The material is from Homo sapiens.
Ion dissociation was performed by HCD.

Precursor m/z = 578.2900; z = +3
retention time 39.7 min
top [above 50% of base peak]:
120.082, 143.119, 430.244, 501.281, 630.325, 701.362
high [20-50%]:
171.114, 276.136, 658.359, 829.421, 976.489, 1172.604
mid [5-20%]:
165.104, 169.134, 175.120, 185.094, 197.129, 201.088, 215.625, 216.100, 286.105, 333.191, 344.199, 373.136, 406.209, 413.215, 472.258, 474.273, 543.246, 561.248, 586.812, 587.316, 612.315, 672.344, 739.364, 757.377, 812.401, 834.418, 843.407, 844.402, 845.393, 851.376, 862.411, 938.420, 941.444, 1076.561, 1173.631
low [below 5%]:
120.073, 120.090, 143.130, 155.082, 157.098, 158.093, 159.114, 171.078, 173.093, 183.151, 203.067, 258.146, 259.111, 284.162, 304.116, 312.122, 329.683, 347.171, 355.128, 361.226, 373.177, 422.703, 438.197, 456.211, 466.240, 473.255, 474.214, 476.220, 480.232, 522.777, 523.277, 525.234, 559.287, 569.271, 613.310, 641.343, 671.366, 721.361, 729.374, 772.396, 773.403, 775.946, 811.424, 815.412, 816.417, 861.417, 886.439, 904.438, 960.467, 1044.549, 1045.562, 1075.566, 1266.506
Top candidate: GLSDTSPVFQAEAPSAR - 0.90
PTMs: none
Error: +3.1 ppm
Explained intensity: 76%
Species: Homo sapiens
Measured neutral mass: 1731.848 Da
Ion assignments: 120.082 F immonium, 143.119 a2, 157.098 internal-SP-CO, 158.093 y1-NH3, 169.134 internal-PV-CO, 171.114 b2, 173.093 internal-AE-CO, 175.120 y1, 185.094 internal-SP, 197.129 internal-PV, 201.088 internal-AE, 203.067 internal-SD, 215.625 y4^2, 258.146 b3, 276.136 internal-FQ, 284.162 internal-SPV, 286.105 internal-SDT-H2O, 304.116 internal-SDT, 333.191 y3, 344.199 internal-PVF, 347.171 internal-FQA, 373.177 b4, 406.209 y8-H2O^2, 413.215 y4-NH3, 430.244 y4, 456.211 b5-H2O, 472.258 internal-PVFQ, 476.220 internal-FQAE, 480.232 y9-NH3^2, 501.281 y5, 543.246 b6-H2O, 559.287 y16^3, 561.248 b6, 586.812 y11^2, 587.316 y11^2 isotope, 612.315 y6-H2O, 630.325 y6, 672.344 y13-NH3^2, 701.362 y7, 739.364 b8-H2O, 757.377 b8, 812.401 y8-NH3, 829.421 y8, 886.439 b9-H2O, 904.438 b9, 976.489 y9, 1075.566 y10, 1172.604 y11